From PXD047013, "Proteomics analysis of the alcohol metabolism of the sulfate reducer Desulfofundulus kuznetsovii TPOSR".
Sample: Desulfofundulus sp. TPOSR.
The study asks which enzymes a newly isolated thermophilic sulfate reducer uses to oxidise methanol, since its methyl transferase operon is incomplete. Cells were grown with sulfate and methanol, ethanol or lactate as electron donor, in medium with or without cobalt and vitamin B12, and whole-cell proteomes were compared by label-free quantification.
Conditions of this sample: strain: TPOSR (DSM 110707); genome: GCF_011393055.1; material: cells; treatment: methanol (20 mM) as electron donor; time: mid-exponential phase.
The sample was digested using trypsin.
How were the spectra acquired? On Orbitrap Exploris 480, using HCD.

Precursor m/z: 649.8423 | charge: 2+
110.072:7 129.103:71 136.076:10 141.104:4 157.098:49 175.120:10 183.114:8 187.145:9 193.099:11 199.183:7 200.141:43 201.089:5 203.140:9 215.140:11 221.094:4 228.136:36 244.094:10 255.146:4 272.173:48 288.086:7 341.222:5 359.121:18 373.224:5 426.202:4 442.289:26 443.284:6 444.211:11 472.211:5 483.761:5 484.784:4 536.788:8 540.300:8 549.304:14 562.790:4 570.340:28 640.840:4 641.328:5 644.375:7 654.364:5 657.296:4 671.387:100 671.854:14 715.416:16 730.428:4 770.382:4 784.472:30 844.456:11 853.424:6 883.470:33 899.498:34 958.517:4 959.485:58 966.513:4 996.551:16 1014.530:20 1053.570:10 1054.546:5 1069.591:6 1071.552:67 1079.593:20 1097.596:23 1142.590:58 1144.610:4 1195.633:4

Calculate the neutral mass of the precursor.
It is 1297.670 Da, since (m/z − 1.00728) × 2 gives that value.

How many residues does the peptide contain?
Residue count: 13.

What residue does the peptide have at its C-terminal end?
Arginine, i.e. R.

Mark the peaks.
175.120 is y1; 272.173 is y2; 570.340 is y5; 671.387 is y6; 784.472 is y7; 899.498 is y8; 1014.530 is y9; 1071.552 is y10; 1142.590 is y11; 157.098 is b2; 228.136 is b3; 255.146 is y2-NH3; 654.364 is y6-NH3; 562.790 is y11-H2O^2; 129.103 is a2; 200.141 is a3; 640.840 is precursor-H2O^2; 641.328 is precursor-NH3^2; 187.145 is internal IT-CO; 215.140 is internal IT; 244.094 is internal AGD; 288.086 is internal GDD; 359.121 is internal AGDD

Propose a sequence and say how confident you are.
1. GVAGDDITQGLPR: 99%

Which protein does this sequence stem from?
DNA-directed RNA polymerase subunit beta' (rpoC, A0A1M6LZ86, Desulfofundulus thermosubterraneus), residues 899 to 911.

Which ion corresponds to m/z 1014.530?
The ion y9 gives the peak at m/z 1014.530; it corresponds to the last 9 residues (DDITQGLPR), charge 1+.

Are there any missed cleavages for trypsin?
Missed cleavages: none.